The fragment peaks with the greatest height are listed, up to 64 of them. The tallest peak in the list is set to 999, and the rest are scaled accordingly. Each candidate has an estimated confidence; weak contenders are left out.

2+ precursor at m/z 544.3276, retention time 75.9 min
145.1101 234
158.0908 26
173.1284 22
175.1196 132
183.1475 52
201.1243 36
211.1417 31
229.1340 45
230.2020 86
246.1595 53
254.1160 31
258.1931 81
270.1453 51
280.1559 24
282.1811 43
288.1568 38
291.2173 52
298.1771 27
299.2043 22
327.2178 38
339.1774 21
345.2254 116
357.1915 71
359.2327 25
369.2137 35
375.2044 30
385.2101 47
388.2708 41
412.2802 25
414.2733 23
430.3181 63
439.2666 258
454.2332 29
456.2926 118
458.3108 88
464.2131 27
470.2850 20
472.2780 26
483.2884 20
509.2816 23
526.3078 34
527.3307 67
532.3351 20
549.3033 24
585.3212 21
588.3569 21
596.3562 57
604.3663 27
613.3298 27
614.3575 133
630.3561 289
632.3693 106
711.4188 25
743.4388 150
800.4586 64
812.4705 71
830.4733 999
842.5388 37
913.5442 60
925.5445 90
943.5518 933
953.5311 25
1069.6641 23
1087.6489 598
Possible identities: {"(+144.10)-ISISSPIAR": 0.99}
PTMs: an iTRAQ 4-plex tag on the N-terminus
Elemental formula: C45[13C]3H86N13[15N]O14
Calculated mass: 1086.6519 Da
Precursor mass error: -10.3 ppm
Explained intensity: 58%
Cleavages seen: 6 of 8
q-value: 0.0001
Source protein: Transcription elongation factor GreA (greA, A0A2W1KSU9)
Residues the ladder does not order: P6-I7
Identified fragments: 175.1196 y1, 246.1595 y2, 456.2926 y4, 630.3561 y6, 743.4388 y7, 830.4733 y8, 258.1931 b1, 345.2254 b2, 458.3108 b3, 632.3693 b5, 913.5442 b8, 158.0908 y1-NH3, 229.1340 y2-NH3, 439.2666 y4-NH3, 613.3298 y6-NH3, 812.4705 y8-H2O, 327.2178 b2-H2O, 527.3307 b4-H2O, 614.3575 b5-H2O, 711.4188 b6-H2O, 230.2020 a1, 430.3181 a3, 173.1284 int. SI-CO, 201.1243 int. SI, 270.1453 int. SIS-H2O, 282.1811 int. PIA, 288.1568 int. SIS, 298.1771 int. SPI, 369.2137 int. SPIA, 385.2101 int. ISSP, 145.1101 tag ion

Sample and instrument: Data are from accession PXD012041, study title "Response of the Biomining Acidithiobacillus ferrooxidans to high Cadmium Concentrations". Sample source (organism): Acidithiobacillus ferrooxidans ATCC 53993. Recorded for this sample: strain: ATCC 53993; material: cells; itraq mix: control (114), adapted to 100 mM CdSO4 (115), 60 min shock in 75 mM CdSO4 (116). Protein cleavage by trypsin. The measurements were made on TripleTOF 5600.